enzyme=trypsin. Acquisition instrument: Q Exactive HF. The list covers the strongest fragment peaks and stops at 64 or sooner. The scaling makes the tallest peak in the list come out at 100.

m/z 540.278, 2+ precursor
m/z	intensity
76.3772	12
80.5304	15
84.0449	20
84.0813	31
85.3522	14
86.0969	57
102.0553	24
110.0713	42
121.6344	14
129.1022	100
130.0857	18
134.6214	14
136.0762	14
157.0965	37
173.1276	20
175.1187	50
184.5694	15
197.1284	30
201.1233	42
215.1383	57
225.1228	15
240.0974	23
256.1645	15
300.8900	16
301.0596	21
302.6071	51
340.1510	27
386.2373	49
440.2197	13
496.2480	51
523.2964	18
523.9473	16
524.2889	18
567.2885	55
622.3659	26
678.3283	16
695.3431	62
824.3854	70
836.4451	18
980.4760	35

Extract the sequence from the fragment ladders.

In neutral form, the 2+ precursor at m/z 540.278 has a mass of 1078.541 Da.

y-ion series, C-terminus onward, starting at 19.018 (water plus a proton):
y1 175.1187: +156.1009 = R
y(n) 496.2480: +321.1293 = a gap, left open
y(n) 567.2885: +71.0405 = A
y(n) 695.3431: +128.0546 = Q
y(n) 824.3854: +129.0423 = E
y(n) 980.4760: +156.0906 = possibly R, or G + V
From: last y ion; to: whole peptide (MH+); difference: 99.07 = V

b series, read from the N-terminus, starting from a proton (1.007):
b(n) 157.0965: +156.0892 = possibly R, or G + V
b(n) 256.1645: +99.0680 = V

Across the two ladders, b 157.0965 to the complement of y 980.4760: 57.02 = G

Together the steps give VGVEQA<321.1293>R, with each open stretch written as its mass.

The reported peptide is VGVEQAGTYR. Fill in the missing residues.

The gap of 321.1293 is GTY, calculated 321.132.
The whole peptide comes to 1078.541 Da, against 1078.541 measured.

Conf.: 0.99
What each peak is:
84.0449,imm E-H2O
102.0553,imm E
129.1022,a2+
136.0762,imm Y
157.0965,b2+
175.1187,y1+
256.1645,b3+
496.2480,y4+
567.2885,y5+
695.3431,y6+
824.3854,y7+
980.4760,y9+